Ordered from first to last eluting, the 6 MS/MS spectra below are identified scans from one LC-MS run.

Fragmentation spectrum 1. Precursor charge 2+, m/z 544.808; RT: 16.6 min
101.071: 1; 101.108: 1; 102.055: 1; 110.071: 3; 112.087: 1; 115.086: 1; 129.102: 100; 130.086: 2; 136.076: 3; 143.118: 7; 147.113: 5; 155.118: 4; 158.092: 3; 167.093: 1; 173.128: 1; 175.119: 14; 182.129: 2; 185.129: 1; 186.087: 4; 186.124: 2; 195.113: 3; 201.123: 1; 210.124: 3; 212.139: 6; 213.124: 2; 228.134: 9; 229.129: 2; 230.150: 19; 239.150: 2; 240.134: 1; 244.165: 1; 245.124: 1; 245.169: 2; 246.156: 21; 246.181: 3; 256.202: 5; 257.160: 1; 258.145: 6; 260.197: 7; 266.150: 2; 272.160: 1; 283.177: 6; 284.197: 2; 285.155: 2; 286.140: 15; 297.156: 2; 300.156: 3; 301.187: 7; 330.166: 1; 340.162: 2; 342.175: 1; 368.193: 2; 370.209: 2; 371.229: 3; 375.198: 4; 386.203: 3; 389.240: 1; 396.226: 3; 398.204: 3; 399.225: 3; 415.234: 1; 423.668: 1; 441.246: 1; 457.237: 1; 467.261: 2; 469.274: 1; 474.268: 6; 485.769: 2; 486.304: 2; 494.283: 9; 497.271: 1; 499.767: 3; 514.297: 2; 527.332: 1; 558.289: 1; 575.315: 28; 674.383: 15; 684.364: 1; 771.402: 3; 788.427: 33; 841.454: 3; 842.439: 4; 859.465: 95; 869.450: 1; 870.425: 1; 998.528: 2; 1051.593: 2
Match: TKANVTVEAR (99%)
Mods: none
Elemental formula: C45H81N15O16
Residues whose order the peaks leave open: none
Peak identities:
imm K	101.108
imm E	102.055
imm R-NH3	112.087
y1-NH3	158.092
int. VT-CO	173.128
y1	175.119
int. AN	186.087
int. VT	201.123
b2-H2O	212.139
b2-NH3	213.124
y2-NH3	229.129
b2	230.150
y2	246.156
b3-H2O	283.177
int. ANV	285.155
int. VEA	300.156
b3	301.187
int. TVE	330.166
y3	375.198
y7-NH3++	386.203
b4-NH3	398.204
b4	415.234
y4-NH3	457.237
y4	474.268
y9-NH3++	485.769
a5	486.304
y9++	494.283
b5-NH3	497.271
b5	514.297
y5-NH3	558.289
y5	575.315
y6	674.383
y7-NH3	771.402
y7	788.427
y8-H2O	841.454
y8-NH3	842.439
y8	859.465

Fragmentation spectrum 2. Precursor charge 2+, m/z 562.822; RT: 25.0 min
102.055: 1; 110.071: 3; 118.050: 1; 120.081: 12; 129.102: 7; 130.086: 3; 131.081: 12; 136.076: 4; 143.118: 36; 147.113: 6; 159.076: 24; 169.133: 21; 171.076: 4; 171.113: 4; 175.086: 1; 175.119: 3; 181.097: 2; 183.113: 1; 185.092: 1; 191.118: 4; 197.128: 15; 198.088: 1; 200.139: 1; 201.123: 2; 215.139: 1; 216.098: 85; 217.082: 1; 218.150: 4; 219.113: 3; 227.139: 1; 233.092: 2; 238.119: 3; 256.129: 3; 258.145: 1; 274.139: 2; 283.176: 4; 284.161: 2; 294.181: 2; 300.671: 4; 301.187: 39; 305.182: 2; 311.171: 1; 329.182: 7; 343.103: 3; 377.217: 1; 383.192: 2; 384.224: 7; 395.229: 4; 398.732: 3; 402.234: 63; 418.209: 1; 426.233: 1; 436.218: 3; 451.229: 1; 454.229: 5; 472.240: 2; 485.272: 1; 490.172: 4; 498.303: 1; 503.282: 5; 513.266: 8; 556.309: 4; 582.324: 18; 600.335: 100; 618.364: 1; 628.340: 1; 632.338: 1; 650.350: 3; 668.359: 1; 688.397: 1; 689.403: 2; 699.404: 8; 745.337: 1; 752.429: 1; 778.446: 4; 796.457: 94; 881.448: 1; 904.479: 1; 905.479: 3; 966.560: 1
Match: SAGIPVPTPSAK (99%)
Mods: none
Elemental formula: C50H85N13O16
Residues whose order the peaks leave open: S1-A2
Peak identities:
y1-H2O	129.102
y1-NH3	130.086
a2	131.081
int. GI-CO	143.118
y1	147.113
b2	159.076
int. PV-CO	169.133
int. GI	171.113
int. PS	185.092
int. PV	197.128
b3-H2O	198.088
y2-H2O	200.139
y2-NH3	201.123
b3	216.098
y2	218.150
int. PSA-H2O	238.119
int. PSA	256.129
int. PVP	294.181
y6++	300.671
a4	301.187
y3	305.182
b4-H2O	311.171
b4	329.182
int. PTPS	383.192
y4-H2O	384.224
int. PVPT	395.229
y8++	398.732
y4	402.234
b5	426.233
int. PTPSA	454.229
y5-H2O	485.272
y5	503.282
y6-H2O	582.324
y6	600.335
y7	699.404
y8-H2O	778.446
y8	796.457
y10	966.560

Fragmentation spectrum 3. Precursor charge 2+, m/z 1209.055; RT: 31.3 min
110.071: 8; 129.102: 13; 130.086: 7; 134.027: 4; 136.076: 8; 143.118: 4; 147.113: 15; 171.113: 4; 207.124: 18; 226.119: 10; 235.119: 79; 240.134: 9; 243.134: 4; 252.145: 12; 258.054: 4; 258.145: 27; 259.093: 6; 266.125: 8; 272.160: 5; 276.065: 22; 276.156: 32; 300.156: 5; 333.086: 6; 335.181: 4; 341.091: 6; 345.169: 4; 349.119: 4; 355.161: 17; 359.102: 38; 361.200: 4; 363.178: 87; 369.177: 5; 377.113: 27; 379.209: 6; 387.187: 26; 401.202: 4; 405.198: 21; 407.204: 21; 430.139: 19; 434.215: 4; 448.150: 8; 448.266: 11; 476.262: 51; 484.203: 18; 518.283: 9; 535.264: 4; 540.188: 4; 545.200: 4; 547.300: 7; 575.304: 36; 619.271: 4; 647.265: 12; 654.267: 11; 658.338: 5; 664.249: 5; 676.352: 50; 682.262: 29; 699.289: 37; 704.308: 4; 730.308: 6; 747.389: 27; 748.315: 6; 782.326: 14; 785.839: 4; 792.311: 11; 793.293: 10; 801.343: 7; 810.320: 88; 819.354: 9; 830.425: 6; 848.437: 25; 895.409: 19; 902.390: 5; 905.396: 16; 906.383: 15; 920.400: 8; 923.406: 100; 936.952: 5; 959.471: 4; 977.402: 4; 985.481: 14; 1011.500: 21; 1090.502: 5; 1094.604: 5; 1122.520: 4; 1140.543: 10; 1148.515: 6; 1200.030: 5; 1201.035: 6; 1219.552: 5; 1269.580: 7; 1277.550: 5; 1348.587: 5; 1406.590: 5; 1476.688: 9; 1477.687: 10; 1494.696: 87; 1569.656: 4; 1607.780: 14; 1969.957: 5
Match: C[+57.0215]N[+0.9840]TAPHQIPQEEYTATGLEEK (99%)
Mods: carbamidomethylation on C1 and deamidation on N2
Elemental formula: C102H157N27O39S
Residues whose order the peaks leave open: C1-N2, P9-Q10
Peak identities:
imm H	110.071
y1-H2O	129.102
y1-NH3	130.086
imm Y	136.076
int. GL-CO	143.118
y1	147.113
int. GL	171.113
int. PH-CO	207.124
int. PQ	226.119
int. PH	235.119
int. LE	243.134
b2-H2O	258.054
y2-H2O	258.145
int. EE	259.093
int. HQ	266.125
int. TGL	272.160
b2	276.065
y2	276.156
int. GLE	300.156
a3	349.119
int. PQE	355.161
b3-H2O	359.102
int. PHQ	363.178
b3	377.113
int. HQI	379.209
y3-H2O	387.187
int. TGLE	401.202
y3	405.198
int. TAPH	407.204
b4-H2O	430.139
int. APHQ	434.215
b4	448.150
int. PHQI	476.262
int. PQEE	484.203
y4	518.283
b5	545.200
y5	575.304
int. PQEEY	647.265
a6	654.267
y6-H2O	658.338
b6-H2O	664.249
y6	676.352
b6	682.262
y7	747.389
int. PQEEYT	748.315
a7	782.326
b7-H2O	792.311
b7-NH3	793.293
b7	810.320
y8-H2O	830.425
y8	848.437
a8	895.409
b8-H2O	905.396
b8-NH3	906.383
b8	923.406
y16++	936.952
y17++	985.481
y9	1011.500
y10	1140.543
b10	1148.515
y11	1269.580
b11	1277.550
b12	1406.590
y13-H2O	1476.688
y13-H2O isotope	1477.687
y13	1494.696
b13	1569.656
y14	1607.780
y17	1969.957

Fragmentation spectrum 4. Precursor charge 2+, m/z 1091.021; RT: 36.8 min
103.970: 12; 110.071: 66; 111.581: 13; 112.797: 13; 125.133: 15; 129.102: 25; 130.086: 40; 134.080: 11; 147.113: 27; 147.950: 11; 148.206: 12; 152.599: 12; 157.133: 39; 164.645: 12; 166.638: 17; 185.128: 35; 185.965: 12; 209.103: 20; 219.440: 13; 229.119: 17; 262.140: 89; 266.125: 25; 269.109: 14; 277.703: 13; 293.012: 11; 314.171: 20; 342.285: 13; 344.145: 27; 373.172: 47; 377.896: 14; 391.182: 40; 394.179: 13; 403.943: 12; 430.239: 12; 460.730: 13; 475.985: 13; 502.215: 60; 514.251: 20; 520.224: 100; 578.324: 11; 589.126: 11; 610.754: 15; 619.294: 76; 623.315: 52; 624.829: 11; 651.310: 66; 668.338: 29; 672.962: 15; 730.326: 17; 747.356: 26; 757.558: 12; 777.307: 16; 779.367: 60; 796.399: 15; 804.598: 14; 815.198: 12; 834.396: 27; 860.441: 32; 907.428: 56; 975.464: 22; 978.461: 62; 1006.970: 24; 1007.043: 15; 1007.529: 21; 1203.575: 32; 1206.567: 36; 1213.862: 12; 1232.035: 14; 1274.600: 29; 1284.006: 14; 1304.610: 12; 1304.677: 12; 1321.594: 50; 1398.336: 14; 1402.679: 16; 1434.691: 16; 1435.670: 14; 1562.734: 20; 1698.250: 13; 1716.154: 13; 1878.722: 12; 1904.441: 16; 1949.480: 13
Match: ALQ[+0.9840]EAHQQALDDLQVEEDK (99%)
Mods: deamidation on Q3
Elemental formula: C91H145N25O37
Residues whose order the peaks leave open: A1-L2, E4-A5, L10-D11
Peak identities:
imm H	110.071
y1-H2O	129.102
y1-NH3	130.086
y1	147.113
a2	157.133
b2	185.128
int. AH	209.103
int. LD	229.119
y2	262.140
int. HQ	266.125
b3	314.171
int. LDD	344.145
y3-H2O	373.172
y3	391.182
y4-H2O	502.215
b5	514.251
y4	520.224
y5	619.294
a6	623.315
b6	651.310
y6-NH3	730.326
y6	747.356
b7	779.367
y14++	834.396
y7	860.441
b8	907.428
y8	975.464
b9	978.461
y10	1203.575
b11	1206.567
y11	1274.600
b12	1321.594
y12	1402.679
b13	1434.691
b14	1562.734

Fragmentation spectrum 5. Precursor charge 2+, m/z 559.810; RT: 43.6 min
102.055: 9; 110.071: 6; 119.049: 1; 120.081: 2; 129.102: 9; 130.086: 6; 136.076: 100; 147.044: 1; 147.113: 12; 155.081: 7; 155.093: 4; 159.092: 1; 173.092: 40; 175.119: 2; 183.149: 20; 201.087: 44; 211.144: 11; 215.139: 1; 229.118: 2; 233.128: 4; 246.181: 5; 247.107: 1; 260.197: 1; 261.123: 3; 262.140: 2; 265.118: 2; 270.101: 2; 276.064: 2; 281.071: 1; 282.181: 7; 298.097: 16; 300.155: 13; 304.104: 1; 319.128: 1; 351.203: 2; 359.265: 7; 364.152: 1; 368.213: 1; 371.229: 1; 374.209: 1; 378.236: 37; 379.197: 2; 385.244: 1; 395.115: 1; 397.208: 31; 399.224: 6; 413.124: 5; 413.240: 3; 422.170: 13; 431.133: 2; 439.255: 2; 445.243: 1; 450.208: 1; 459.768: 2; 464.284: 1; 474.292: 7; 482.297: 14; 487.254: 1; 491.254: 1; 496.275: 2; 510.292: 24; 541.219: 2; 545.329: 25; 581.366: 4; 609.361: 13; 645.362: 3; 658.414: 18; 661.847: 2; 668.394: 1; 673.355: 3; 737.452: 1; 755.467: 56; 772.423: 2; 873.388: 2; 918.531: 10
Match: AQ[+0.9840]YPIADLVK (99%)
Mods: deamidation on Q2
Elemental formula: C52H83N11O16
Residues whose order the peaks leave open: A1-Q2
Peak identities:
y1-H2O	129.102
y1-NH3	130.086
imm Y	136.076
y1	147.113
a2	173.092
int. PI-CO	183.149
b2	201.087
int. PI	211.144
int. DL	229.118
int. YP-CO	233.128
y2	246.181
int. YP	261.123
int. PIA	282.181
int. IAD	300.155
y3	359.265
b3	364.152
int. YPI	374.209
y7++	378.236
int. PIAD	397.208
int. ADLV	399.224
int. IADL	413.240
int. YPIA	445.243
y8++	459.768
y4	474.292
int. PIADL	510.292
y5	545.329
int. PIADLV	609.361
y6	658.414
y7-H2O	737.452
y7	755.467
y8	918.531

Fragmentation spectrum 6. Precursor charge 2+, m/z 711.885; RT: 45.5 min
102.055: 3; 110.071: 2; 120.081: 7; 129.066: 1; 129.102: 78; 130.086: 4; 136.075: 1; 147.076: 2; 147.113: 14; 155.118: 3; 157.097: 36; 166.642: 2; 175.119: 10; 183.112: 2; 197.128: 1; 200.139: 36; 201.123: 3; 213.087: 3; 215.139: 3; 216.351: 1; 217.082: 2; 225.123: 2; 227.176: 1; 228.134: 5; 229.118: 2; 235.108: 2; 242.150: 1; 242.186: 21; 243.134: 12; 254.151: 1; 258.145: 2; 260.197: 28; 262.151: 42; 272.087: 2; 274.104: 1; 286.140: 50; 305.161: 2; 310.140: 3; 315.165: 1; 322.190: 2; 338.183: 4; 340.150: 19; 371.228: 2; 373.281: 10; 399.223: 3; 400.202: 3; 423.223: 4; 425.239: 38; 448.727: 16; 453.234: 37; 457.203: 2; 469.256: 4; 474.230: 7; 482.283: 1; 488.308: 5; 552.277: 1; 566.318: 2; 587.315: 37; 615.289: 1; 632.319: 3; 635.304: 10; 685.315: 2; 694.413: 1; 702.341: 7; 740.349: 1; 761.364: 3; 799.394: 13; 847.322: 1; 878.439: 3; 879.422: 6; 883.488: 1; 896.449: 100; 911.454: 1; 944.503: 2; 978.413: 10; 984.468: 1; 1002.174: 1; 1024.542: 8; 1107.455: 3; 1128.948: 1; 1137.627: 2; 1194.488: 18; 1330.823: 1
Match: [+43.0058]-LELKPPDIPDSR (99%)
Mods: carbamylation on the N-terminus
Elemental formula: C62H103N17O21
Residues whose order the peaks leave open: P9-D10
Peak identities:
imm E	102.055
a1	129.102
b1	157.097
y1	175.119
int. DI-CO	201.123
int. PD	213.087
int. EL-CO	215.139
int. EL-H2O	225.123
int. DI	229.118
int. LK	242.186
int. EL	243.134
a2	258.145
y2	262.151
b2	286.140
int. PPD	310.140
a3	371.228
b3	399.223
y7++	400.202
int. PPDI	423.223
y8++	448.727
y4-NH3	457.203
y4	474.230
y5	587.315
int. PPDIPD	635.304
y6-NH3	685.315
y6	702.341
y7	799.394
y8-H2O	878.439
y8-NH3	879.422
y8	896.449
y9	1024.542
y10	1137.627

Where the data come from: The sample material stems from Homo sapiens. Conditions of this sample: clinical group: histologically normal; time: adult; material: heart; extract: basic reversed-phase peptide fractionation; method: basic reversed-phase fractionation, LTQ Orbitrap Velos; fraction: 06. The proteins were cleaved with trypsin. Fragmented by HCD.